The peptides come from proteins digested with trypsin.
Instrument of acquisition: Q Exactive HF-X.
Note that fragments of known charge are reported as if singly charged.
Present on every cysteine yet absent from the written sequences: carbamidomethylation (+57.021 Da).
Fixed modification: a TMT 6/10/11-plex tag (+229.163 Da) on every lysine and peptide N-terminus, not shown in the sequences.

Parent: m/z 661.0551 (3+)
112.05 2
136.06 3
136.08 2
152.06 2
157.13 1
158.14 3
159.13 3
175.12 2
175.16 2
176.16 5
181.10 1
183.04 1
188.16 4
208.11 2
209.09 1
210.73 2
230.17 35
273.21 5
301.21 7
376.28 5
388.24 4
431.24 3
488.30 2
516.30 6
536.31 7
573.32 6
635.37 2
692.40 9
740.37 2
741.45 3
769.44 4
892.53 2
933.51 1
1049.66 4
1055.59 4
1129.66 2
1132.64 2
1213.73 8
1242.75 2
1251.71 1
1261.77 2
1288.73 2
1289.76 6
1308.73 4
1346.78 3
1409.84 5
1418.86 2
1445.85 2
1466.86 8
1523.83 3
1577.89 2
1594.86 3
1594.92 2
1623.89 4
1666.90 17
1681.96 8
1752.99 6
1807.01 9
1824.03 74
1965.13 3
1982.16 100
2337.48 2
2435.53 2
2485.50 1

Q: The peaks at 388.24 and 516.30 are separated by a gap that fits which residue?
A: The peaks are 128.06 apart, matching glutamine (Q) with residue mass 128.06.

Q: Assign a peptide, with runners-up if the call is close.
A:
1) ASQGPVYKGVCK - almost certain, 99%

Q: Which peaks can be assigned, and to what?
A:
  136.08 immonium Y
  230.17 tag ion
  273.21 a1+
  301.21 b1+
  376.28 y1+
  388.24 b2+
  488.30 a3+
  516.30 b3+
  536.31 y2+
  573.32 b4+
  635.37 y3+
  692.40 y4+
  741.45 a6+
  769.44 b6+
  1049.66 y5+
  1261.77 a8+
  1289.76 b8+
  1346.78 b9+
  1445.85 b10+

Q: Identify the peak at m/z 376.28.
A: The m/z 376.28 peak is y1+, meaning the last residue (K), charge 1+.

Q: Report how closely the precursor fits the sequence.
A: 0.0 ppm, based on a calculated m/z of 661.0551.

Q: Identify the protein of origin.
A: Calcium-regulated heat-stable protein 1 (CARHSP1, Q9Y2V2), residues 57 to 68.